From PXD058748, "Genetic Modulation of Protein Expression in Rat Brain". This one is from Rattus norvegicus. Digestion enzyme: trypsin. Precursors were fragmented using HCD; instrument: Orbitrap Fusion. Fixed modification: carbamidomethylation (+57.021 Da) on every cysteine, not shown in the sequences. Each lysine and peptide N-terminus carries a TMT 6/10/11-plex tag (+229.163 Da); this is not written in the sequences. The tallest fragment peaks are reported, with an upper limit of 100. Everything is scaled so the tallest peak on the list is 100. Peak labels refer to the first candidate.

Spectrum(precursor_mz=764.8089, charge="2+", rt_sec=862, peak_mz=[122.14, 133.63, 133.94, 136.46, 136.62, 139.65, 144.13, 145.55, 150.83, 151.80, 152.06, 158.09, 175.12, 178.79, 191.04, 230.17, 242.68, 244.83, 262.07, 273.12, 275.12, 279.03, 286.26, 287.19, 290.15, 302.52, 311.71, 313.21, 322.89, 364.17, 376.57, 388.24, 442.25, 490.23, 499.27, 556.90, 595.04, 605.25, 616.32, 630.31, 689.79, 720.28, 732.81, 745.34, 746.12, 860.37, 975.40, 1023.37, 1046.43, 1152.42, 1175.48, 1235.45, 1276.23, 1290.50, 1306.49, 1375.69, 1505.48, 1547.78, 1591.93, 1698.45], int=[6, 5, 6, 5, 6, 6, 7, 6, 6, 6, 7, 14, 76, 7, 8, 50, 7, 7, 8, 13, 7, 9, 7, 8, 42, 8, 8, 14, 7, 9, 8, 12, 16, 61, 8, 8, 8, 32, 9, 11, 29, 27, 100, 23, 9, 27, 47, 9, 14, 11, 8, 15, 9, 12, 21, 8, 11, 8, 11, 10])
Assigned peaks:
ion	m/z
y1 +R	175.12
y2 +D	290.15
y4 +AE	490.23
y5 +D	605.25
y6 +D	720.28
y9 +GMD	1023.37
y10 +E	1152.42
y1-NH3	158.09
y2-NH3	273.12
b2-CH4SO	442.25
b3-CH4SO	499.27
b4-CH4SO	630.31
b5-CH4SO	745.34
b6-CH4SO	860.37
b7-CH4SO	975.40
b8-CH4SO	1046.43
b9-CH4SO	1175.48
b10-CH4SO	1290.50
prec-CH4SO++	732.81
intact tag	230.17
Assignment: M(+15.99)EGMDDDAEDR, 0.99
Modified residues: oxidation on M1; Chemical formula: C55[13C]4H94N15[15N]O27S2; Explained intensity: 63%; Bonds covered: 7 of 10; Measured neutral mass: 1527.603 Da; Order taken from the database: G3-D5, A8-E9